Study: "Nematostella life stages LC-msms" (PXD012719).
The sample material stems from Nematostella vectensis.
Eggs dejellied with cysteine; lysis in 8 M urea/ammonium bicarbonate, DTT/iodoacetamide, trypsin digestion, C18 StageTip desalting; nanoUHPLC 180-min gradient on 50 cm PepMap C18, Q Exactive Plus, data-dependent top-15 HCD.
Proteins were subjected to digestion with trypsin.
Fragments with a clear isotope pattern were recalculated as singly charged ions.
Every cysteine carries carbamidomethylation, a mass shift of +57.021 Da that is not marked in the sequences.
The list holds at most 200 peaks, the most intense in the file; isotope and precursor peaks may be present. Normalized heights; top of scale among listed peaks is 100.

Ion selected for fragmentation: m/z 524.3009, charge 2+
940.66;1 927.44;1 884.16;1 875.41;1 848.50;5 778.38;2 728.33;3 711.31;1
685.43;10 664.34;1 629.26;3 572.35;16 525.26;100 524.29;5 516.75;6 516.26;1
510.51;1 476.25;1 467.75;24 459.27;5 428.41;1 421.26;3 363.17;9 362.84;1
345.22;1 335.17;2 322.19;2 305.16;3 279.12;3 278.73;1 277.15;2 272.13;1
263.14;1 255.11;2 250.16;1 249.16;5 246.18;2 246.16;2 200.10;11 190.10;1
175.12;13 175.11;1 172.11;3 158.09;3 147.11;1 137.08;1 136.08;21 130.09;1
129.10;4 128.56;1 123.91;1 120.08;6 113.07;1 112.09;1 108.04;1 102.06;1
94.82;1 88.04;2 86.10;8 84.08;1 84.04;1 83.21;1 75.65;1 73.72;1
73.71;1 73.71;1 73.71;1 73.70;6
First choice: [+43.0058]-GVYILNVAR
How sure: 85%
Alternatives: other (15%)
Error: -0.0 ppm
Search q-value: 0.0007
Organism: Nematostella vectensis
Stretches of unproven order: G1-V2
Explained peaks: imm L/I = 86.10, imm R-NH3 = 112.09, imm Y = 136.08, imm Y iso1 = 137.08, y1-NH3 = 158.09, a2 = 172.11, y1 = 175.12, b2 = 200.10, y2 = 246.16, int. YI-CO = 249.16, int. YI-CO iso1 = 250.16, int. VY = 263.14, int. YI = 277.15, a3 = 335.17, y3 = 345.22, b3 = 363.17, y4 = 459.27, b4 = 476.25, y5 = 572.35, y6 = 685.43, y7 = 848.50